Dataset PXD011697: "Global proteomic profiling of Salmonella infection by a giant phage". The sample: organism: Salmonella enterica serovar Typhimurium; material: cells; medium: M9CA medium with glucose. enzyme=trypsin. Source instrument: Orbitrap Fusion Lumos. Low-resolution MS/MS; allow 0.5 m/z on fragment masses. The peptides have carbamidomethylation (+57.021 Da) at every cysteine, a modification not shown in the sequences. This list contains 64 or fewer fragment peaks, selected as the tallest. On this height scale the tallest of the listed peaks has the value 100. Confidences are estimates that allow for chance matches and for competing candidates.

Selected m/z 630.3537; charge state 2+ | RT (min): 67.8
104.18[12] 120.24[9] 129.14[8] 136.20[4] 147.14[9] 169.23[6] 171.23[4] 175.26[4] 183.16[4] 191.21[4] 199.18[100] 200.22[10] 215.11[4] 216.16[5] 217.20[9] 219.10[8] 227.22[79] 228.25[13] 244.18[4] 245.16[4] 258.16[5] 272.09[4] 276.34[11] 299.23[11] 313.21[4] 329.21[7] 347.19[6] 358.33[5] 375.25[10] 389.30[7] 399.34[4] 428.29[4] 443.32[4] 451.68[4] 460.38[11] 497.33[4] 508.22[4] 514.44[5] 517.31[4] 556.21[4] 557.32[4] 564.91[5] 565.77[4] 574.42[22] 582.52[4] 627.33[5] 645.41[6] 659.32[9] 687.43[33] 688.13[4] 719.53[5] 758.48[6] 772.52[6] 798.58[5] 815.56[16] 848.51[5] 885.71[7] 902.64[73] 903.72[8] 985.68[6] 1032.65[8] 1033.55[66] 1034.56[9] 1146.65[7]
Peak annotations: y1 +K at 147.14; y2 +E at 276.34; y3 +L at 389.30; y4 +A at 460.38; y5 +N at 574.42; y6 +L at 687.43; y7 +Q at 815.56; y8 +S at 902.64; y9 +M at 1033.55; y9++ at 517.31; y10 +L at 1146.65; b2 +LL at 227.22; b3 +M at 358.33; y1-H2O at 129.14; y2-H2O at 258.16; y4-NH3 at 443.32; y7-NH3 at 798.58; a2 at 199.18; a7 at 772.52; imm(M) at 104.18; y8 iso1 at 903.72; y9 iso1 at 1034.56
Sequence: LLMSQLNALEK (prob. 0.99)
PTMs: none | Elemental formula: C55H98N14O17S | Matched intensity: 68% | Bonds covered: 10 of 10 | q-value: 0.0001 | Observed mass: 1258.693 Da | Residues the ladder does not order: none